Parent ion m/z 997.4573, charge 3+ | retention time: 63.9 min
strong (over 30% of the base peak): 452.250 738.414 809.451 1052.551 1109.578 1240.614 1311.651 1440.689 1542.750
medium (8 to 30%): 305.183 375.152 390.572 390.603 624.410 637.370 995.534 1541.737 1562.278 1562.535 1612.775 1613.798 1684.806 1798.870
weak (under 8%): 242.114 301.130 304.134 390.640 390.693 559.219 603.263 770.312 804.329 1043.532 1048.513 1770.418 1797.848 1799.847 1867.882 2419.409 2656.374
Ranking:
1. AMTGTDGSTWNANAATEAMGGWATK[Carbamidomethyl]FGTK (fairly high)
Modifications: carbamidomethylation on K25
Formula: C127H192N36O44S2
Calculated mass: 2989.3335 Da
Error: +5.6 ppm
Matched intensity: 72%
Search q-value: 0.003
Observed mass: 2989.350 Da
Order not shown by the fragments: A1-T3, G4-A12, N13-A14, G27-K29
Assigned peaks: int. WN (301.130), b3 (304.134), y3 (305.183), int. TGTD (375.152), y4 (452.250), b6-H2O (559.219), y5 (637.370), y6 (738.414), b9-H2O (804.329), y7 (809.451), y8 (995.534), y9 (1052.551), y10 (1109.578), y11 (1240.614), y12 (1311.651), y13 (1440.689), y14 (1541.737), y15 (1612.775), y17 (1797.848)

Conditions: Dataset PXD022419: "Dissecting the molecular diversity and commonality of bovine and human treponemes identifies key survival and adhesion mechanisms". Conditions of this sample: organism: Treponema phagedenis; material: cell pellet. Enzyme: trypsin. The instrument used was Q Exactive.